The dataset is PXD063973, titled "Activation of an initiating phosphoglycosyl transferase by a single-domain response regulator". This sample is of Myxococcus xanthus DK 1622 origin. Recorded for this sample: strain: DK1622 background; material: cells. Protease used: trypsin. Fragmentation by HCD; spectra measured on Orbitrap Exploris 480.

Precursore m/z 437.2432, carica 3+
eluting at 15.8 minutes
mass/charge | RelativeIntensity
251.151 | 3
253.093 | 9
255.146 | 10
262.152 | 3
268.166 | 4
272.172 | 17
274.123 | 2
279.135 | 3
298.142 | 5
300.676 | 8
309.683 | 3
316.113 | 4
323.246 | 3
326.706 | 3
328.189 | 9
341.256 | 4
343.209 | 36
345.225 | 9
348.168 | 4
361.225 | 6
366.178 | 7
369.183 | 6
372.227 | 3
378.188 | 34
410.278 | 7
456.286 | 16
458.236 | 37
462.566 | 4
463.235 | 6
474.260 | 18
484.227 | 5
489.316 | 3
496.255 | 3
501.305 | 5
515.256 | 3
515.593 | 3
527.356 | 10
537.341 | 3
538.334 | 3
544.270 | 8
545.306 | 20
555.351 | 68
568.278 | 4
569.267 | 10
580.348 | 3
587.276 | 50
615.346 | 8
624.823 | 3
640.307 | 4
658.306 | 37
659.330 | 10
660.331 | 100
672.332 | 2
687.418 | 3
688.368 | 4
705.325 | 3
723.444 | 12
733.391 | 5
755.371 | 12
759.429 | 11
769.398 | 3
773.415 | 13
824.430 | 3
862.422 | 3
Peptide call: KVLDVPAEDAPR (prob. 99%)
PTMs: none
Molecular formula: C57H96N16O19
Monoisotopic mass: 1308.7038 Da
Precursor error: +3.1 ppm
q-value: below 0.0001
Source protein: FHA domain/tetratricopeptide repeat protein (MXAN_5591, Q1D0U3)
Species: Myxococcus xanthus
Precursor neutral mass: 1308.708 Da
Peak annotations: 272.172 y2, 343.209 y3, 458.236 y4, 587.276 y5, 755.371 y7, 378.188 y7++, 341.256 b3, 456.286 b4, 555.351 b5, 326.706 b6++, 723.444 b7, 255.146 y2-NH3, 569.267 y5-H2O, 640.307 y6-H2O, 369.183 y7-H2O++, 323.246 b3-H2O, 537.341 b5-H2O, 527.356 a5, 268.166 internal VPA, 298.142 internal PAE, 316.113 internal AED, 328.189 internal VLD